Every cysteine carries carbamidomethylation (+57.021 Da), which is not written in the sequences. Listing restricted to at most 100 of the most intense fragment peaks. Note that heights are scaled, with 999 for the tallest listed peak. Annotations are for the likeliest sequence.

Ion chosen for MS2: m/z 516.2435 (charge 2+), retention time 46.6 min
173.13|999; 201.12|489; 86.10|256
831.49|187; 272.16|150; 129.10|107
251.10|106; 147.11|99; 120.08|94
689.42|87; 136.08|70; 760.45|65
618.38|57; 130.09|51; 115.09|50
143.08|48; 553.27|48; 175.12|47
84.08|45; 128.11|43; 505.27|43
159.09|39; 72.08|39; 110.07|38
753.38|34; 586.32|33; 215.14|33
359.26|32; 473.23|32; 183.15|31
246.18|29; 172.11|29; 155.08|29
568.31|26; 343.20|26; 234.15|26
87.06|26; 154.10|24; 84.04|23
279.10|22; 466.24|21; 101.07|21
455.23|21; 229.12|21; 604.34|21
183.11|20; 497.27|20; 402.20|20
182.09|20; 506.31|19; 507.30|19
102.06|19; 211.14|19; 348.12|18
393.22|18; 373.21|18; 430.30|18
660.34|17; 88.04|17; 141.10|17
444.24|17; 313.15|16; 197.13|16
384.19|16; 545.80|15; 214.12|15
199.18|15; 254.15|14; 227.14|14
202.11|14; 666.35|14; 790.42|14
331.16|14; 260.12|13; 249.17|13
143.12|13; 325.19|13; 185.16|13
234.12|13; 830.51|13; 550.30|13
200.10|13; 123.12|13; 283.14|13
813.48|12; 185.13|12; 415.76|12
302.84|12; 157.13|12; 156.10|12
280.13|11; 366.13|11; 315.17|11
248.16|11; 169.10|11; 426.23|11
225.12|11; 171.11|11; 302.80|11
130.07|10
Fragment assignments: 175.12 is y1, 466.24 is y4, 553.27 is y5, 666.35 is y6, 753.38 is y7, 279.10 is b2, 366.13 is b3, 348.12 is b3-H2O, 88.04 is a1, 251.10 is a2, 86.10 is imm. L/I, 136.08 is imm. Y
Proposed peptide: DYSLSGAYR, strong, 90%
Monoisotopic mass: 1030.4720 Da | Precursor error: +0.5 ppm | Bond coverage: 5 of 8 | Protein: Pseudouridylate synthase 7 homolog (Pus7, Q91VU7) | Position in protein: 566-574 | Observed mass: 1030.472 Da | Residues the ladder does not order: D1-Y2, G6-Y8
Apparently also in the isolation window: SIAAATSALVK (2+, m/z 516.31): 147.11 is y1, 201.12 is b2, 246.18 is y2, 272.16 is b3, 343.20 is b4, 359.26 is y3, 430.30 is y4, 618.38 is y6, 689.42 is y7, 760.45 is y8, 831.49 is y9

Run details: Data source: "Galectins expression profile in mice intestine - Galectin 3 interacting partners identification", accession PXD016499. The sample was taken from Mus musculus. Conditions of this sample: strain: C57BL/6; material: jejunum enterocytes. Digestion enzyme: trypsin. Peptide fragmentation: HCD.